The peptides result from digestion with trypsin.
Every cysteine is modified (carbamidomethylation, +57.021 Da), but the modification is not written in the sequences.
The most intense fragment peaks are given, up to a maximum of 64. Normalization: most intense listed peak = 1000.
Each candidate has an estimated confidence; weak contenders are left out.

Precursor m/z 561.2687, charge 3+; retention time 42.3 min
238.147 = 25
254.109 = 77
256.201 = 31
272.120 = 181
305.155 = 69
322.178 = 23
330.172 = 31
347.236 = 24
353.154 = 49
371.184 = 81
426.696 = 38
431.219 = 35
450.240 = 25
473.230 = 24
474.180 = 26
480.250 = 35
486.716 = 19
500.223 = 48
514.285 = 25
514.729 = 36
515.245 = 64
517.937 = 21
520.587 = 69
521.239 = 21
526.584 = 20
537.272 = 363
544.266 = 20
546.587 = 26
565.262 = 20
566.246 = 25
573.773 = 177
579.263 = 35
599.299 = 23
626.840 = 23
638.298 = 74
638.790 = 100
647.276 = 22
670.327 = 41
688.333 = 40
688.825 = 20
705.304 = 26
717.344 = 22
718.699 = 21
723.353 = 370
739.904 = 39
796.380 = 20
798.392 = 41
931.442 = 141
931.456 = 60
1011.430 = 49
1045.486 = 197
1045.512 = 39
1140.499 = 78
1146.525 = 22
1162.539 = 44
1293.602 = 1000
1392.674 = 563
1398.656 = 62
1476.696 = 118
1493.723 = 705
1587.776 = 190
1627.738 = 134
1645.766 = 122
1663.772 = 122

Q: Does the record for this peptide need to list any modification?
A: Modifications to report: none.

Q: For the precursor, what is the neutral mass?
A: With 1.00728 as the proton mass, (m/z − 1.00728) × 3 = 1680.784 Da.

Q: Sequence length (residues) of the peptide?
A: Residue count: 15.

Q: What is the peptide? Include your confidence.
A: STTVFTNHAWGSAFR
Match probability: 99%

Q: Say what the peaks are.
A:
m/z 480.250: y(4)
m/z 537.272: y(5)
m/z 723.353: y(6)
m/z 931.456: y(8)
m/z 1045.486: y(9)
m/z 1146.525: y(10)
m/z 573.773: y(10)^2
m/z 1293.602: y(11)
m/z 1392.674: y(12)
m/z 1493.723: y(13)
m/z 305.155: y(2)-NH3
m/z 514.729: y(9)-NH3^2
m/z 565.262: y(10)-NH3^2
m/z 638.298: y(11)-H2O^2
m/z 638.790: y(11)-NH3^2
m/z 688.333: y(12)-NH3^2
m/z 1476.696: y(13)-NH3
m/z 272.120: b(3)-H2O
m/z 371.184: b(4)-H2O
m/z 353.154: int. TNH
m/z 500.223: int. FTNH

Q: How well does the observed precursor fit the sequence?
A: The m/z calculates to 561.2742, so the error is -9.8 ppm.

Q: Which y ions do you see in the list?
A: y4, y5, y6, y8, y9, y10, y11, y12 and y13.

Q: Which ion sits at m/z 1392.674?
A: Ion: y(12). m/z: 1392.674. Corresponds to the last 12 residues (VFTNHAWGSAFR), charge 1+.